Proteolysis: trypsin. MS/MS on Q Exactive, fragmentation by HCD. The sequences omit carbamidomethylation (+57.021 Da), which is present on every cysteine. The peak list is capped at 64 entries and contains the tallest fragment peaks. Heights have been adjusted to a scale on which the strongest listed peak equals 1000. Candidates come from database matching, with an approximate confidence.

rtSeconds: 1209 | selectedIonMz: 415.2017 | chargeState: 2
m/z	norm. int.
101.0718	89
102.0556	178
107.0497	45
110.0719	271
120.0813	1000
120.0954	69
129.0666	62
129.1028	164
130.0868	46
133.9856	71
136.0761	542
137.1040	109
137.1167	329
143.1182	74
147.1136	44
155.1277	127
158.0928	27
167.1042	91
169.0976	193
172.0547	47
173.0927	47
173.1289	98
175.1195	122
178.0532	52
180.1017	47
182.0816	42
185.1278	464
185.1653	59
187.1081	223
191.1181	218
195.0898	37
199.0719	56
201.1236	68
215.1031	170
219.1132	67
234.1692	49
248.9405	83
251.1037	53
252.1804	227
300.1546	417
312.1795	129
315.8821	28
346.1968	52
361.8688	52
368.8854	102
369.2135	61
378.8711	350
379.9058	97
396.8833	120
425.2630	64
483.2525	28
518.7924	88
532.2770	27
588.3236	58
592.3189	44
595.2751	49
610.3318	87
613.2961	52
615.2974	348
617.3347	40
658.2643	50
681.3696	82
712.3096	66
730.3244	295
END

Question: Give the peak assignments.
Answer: 185.1278: y1 +R[Label:13C(6)15N(4)], 300.1546: y2 +D, 615.2974: y5 +SID, 730.3244: y6 +D, 215.1031: b2 +VD, 712.3096: y6-H2O, 187.1081: a2

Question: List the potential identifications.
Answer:
#1 VDSIDDR[Label:13C(6)15N(4)] - strong

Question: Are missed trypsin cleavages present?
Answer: No site was missed.